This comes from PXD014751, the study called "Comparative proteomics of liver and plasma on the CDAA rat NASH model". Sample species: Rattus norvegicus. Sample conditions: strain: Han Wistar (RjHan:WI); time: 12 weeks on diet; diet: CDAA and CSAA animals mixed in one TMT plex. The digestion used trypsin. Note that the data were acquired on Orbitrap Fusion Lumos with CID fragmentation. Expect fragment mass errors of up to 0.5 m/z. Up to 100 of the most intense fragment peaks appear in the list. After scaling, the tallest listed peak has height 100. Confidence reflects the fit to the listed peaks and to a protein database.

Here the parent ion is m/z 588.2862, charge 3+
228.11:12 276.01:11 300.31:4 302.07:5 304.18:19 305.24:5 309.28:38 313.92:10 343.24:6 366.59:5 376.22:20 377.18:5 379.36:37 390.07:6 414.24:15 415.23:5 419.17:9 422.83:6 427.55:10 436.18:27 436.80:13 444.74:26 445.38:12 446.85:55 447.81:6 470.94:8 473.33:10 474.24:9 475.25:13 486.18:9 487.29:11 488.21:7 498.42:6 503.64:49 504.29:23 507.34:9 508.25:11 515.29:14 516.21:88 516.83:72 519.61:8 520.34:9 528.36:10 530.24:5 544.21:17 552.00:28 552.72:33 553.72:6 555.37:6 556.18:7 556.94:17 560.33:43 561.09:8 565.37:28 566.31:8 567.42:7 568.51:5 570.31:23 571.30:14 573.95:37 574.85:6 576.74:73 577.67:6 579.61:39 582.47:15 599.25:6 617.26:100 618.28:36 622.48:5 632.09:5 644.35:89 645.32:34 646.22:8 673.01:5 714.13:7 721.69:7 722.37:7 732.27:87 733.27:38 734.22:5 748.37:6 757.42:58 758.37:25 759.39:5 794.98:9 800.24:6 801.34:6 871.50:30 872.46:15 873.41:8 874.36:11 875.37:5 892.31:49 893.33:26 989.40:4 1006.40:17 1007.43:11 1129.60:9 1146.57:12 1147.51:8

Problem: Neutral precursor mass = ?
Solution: 1761.837 Da, where the mass equals 3 times (m/z − 1.00728).

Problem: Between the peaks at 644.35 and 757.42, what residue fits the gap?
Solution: Gap: 113.07 | Match: leucine or isoleucine (L/I) | Residue mass: 113.08

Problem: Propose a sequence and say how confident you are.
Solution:
- (+229.16)-IATELNC(+57.02)DPTDER (confidence 99%)

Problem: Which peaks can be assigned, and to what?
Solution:
- 304.18: y2
- 309.28: y5^2+
- 343.24: b1
- 366.59: y6^2+
- 414.24: b2
- 415.23: b2 isotope
- 419.17: y3
- 436.18: b6^2+
- 446.85: y7^2+
- 487.29: a3
- 503.64: y8^2+
- 507.34: b7-H2O^2+
- 515.29: b3
- 516.21: b7^2+
- 520.34: y4
- 560.33: y9^2+
- 573.95: b8^2+
- 582.47: p-H2O^3+
- 599.25: y5-H2O
- 617.26: y5
- 618.28: y5 isotope
- 622.48: b9^2+
- 644.35: b4
- 645.32: b4 isotope
- 673.01: b10^2+
- 732.27: y6
- 733.27: y6 isotope
- 757.42: b5
- 758.37: b5 isotope
- 794.98: b12^2+
- 871.50: b6
- 872.46: b6 isotope
- 892.31: y7
- 893.33: y7 isotope
- 1006.40: y8
- 1007.43: y8 isotope
- 1146.57: b8
- 1147.51: b8 isotope

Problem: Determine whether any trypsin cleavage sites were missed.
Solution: Zero missed sites.

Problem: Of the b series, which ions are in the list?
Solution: b1, b2, b3, b4, b5, b6, b7, b8, b9, b10 and b12.

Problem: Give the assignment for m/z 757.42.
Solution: Assignment for m/z 757.42: b5, i.e. the first 5 residues (IATEL), charge 1+.